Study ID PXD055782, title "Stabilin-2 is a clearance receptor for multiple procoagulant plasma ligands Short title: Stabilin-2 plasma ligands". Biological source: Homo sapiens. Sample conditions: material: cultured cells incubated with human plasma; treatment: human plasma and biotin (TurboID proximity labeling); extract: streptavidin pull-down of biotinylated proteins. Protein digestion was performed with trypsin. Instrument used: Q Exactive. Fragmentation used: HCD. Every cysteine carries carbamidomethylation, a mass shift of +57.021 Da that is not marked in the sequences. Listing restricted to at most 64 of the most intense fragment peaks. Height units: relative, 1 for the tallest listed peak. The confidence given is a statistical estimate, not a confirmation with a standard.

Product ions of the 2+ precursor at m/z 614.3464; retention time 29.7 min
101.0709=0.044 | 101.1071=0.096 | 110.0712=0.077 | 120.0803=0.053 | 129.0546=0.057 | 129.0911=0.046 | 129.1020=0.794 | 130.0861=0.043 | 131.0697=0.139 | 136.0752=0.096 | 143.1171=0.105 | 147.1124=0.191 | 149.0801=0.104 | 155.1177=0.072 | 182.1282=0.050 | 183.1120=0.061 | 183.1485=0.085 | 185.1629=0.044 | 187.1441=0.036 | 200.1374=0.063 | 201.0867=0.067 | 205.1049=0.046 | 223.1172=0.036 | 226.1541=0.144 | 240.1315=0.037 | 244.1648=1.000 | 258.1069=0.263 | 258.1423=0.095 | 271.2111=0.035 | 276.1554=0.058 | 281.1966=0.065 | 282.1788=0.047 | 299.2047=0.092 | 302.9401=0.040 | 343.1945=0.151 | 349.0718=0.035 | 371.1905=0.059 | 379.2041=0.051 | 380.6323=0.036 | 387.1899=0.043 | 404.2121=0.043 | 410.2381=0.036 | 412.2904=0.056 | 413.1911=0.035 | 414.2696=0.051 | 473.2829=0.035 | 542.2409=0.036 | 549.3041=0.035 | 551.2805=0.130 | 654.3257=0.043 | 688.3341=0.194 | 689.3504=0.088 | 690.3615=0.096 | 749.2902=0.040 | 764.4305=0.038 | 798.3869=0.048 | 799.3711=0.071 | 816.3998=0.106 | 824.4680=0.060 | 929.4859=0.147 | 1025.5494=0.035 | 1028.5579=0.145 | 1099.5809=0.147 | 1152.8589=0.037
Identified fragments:
  147.1124 y1+ +K
  276.1554 y2+ +E
  404.2121 y3+ +Q
  551.2805 y4+ +F
  688.3341 y5+ +H
  816.3998 y6+ +Q
  929.4859 y7+ +I
  1028.5579 y8+ +V
  1099.5809 y9+ +A
  200.1374 b2+ +KA
  299.2047 b3+ +V
  412.2904 b4+ +I
  824.4680 b7+ +QHF
  129.1020 y1-H2O+
  130.0861 y1-NH3+
  258.1423 y2-H2O+
  387.1899 y3-NH3+
  798.3869 y6-H2O+
  799.3711 y6-NH3+
  182.1282 b2-H2O+
  183.1120 b2-NH3+
  281.1966 b3-H2O+
  282.1788 b3-NH3+
  101.1071 a1+
  271.2111 a3+
  413.1911 int QHF
  101.0709 imm. Q
  110.0712 imm. H
  120.0803 imm. F
Putative IDs:
1) KAVIQHFQEK [99%]
Elemental formula: C56H90N16O15; Theoretical neutral mass: 1226.6772 Da; Cleavages seen: 9 of 9; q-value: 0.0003; Protein: Amyloid-beta precursor protein (APP, P05067); Taxon: Homo sapiens; Residues the ladder does not order: none